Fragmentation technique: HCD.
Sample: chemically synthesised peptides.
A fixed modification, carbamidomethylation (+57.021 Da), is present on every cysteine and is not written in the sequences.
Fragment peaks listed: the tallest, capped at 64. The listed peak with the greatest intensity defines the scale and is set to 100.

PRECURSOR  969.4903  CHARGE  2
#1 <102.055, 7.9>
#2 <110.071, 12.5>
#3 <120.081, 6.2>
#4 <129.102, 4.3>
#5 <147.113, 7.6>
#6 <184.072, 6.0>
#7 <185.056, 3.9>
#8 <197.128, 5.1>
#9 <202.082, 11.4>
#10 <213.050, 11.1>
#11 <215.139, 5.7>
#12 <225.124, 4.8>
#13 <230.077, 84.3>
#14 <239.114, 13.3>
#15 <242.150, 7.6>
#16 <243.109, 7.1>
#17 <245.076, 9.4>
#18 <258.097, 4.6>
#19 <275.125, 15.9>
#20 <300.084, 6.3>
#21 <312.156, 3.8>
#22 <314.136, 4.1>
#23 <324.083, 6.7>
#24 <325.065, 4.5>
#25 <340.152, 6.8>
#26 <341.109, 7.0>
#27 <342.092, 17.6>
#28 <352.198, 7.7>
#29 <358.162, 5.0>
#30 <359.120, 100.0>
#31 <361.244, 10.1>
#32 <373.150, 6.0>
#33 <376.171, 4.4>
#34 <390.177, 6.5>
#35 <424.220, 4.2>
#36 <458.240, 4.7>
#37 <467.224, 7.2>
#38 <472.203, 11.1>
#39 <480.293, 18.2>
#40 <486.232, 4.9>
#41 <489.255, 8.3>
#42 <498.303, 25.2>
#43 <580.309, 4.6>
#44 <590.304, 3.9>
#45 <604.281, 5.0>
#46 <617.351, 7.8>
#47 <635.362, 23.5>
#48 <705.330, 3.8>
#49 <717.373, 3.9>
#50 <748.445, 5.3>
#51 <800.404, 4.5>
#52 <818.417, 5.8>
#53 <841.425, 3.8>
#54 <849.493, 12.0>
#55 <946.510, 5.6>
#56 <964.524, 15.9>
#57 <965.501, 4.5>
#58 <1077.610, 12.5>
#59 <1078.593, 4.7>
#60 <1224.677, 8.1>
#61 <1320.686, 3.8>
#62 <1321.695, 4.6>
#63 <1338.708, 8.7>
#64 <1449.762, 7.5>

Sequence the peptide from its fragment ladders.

The 2+ precursor ion, m/z 969.4903, has neutral mass 1936.966 Da.

The y ions, taken from the C-terminus, build up from water plus a proton (19.018):
y1 147.113: +128.095 = K
y3 361.244: +214.131 = a gap that may be L/I + T (this step gives no order)
y4 498.303: +137.059 = H
y5 635.362: +137.059 = H
y6 748.445: +113.083 = L/I
y7 849.493: +101.048 = T
y8 964.524: +115.031 = D
y9 1077.610: +113.086 = L/I
y10 1224.677: +147.067 = F
y11 1338.708: +114.031 = N
Subtract the last y ion from the whole peptide (MH+): 599.27 = a stretch that the mass alone does not identify

Beginning at a proton (1.007), read the b ions from the N-terminus:
b2 230.077: +229.070 = a gap that may be D + N (this step gives no order)
b3 359.120: +129.043 = E
b4 472.203: +113.083 = L/I

Between the cleavages of b 472.203 and y 1338.708, by the precursor mass: 128.07 = Q

What the steps support is {229.070}ELQNFLDTLHH{214.131}K; they leave the rest open. I and L are not distinguished.

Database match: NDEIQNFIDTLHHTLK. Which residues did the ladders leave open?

229.070: ND, 229.070 by calculation
214.131: TL, 214.132 by calculation
Whole peptide: calculated 1936.964 Da, measured 1936.966.

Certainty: 99%
Peak labels: E immonium (102.06) | H immonium (110.07) | F immonium (120.08) | y1-H2O (129.10) | y1 (147.11) | int(TL-H2O) (197.13) | a2 (202.08) | b2-NH3 (213.05) | int(TL) (215.14) | b2 (230.08) | int(HT) (239.11) | int(IQ) (242.15) | int(QN) (243.11) | int(DE) (245.08) | int(HH) (275.13) | int(DEI-H2O) (340.15) | b3-H2O (341.11) | b3-NH3 (342.09) | int(TLH) (352.20) | int(DEI) (358.16) | b3 (359.12) | y3 (361.24) | int(HHT) (376.17) | int(QNF) (390.18) | int(DTLH) (467.22) | b4 (472.20) | y4-H2O (480.29) | int(TLHH) (489.26) | y4 (498.30) | y5-H2O (617.35) | y5 (635.36) | y6 (748.45) | y7 (849.49) | y8-H2O (946.51) | y8 (964.52) | y9 (1077.61) | y10 (1224.68) | y11-NH3 (1321.70) | y11 (1338.71)